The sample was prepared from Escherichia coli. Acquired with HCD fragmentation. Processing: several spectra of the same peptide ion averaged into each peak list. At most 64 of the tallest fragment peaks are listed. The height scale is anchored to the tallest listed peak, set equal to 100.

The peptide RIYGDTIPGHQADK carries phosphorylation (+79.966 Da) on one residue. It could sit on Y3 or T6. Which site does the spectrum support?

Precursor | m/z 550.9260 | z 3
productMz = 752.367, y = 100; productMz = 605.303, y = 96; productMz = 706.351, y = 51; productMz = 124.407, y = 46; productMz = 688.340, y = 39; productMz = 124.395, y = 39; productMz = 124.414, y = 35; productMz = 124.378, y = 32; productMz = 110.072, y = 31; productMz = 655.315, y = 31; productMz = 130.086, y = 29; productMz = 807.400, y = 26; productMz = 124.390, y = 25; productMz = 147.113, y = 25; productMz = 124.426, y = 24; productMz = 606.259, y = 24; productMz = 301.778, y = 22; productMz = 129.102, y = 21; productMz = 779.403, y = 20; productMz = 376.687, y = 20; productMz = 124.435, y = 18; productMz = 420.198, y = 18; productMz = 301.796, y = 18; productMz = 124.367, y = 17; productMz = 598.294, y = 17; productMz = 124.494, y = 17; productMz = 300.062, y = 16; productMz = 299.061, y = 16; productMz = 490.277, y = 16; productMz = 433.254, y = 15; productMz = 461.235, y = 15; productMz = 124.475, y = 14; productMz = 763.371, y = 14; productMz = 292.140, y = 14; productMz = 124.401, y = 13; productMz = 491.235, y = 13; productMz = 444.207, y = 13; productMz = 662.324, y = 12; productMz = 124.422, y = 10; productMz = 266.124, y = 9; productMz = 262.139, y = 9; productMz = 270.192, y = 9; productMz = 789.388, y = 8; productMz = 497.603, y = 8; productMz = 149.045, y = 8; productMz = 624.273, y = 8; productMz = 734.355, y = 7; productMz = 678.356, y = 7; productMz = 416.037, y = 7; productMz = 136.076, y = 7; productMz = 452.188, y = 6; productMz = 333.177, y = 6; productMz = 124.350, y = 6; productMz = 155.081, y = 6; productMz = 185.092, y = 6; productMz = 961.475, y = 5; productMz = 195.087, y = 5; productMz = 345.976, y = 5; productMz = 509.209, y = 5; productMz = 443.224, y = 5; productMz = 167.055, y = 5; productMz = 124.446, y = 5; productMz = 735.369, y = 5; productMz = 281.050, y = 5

b3 at 433.254, b4 at 490.277 and b5 at 605.303 can be matched with the modification on T6, but not with it on Y3. Modified at T6: RIYGDT[Phospho]IPGHQADK.

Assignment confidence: 99%
Fragment ions:
mz,ion
147.11,y1
262.14,y2
333.18,y3
461.24,y4
598.29,y5
655.32,y6
752.37,y7
376.69,y7++
270.19,b2
433.25,b3
490.28,b4
605.30,b5
129.10,y1-H2O
130.09,y1-NH3
443.22,y4-H2O
444.21,y4-NH3
734.36,y7-H2O
688.34,b6-H3PO4
155.08,PG internal
195.09,GH internal
266.12,HQ internal
292.14,PGH internal
420.20,PGHQ internal
452.19,HQAD internal
491.24,PGHQA internal
606.26,PGHQAD internal
110.07,H immonium
136.08,Y immonium
735.37,y7-H2O iso1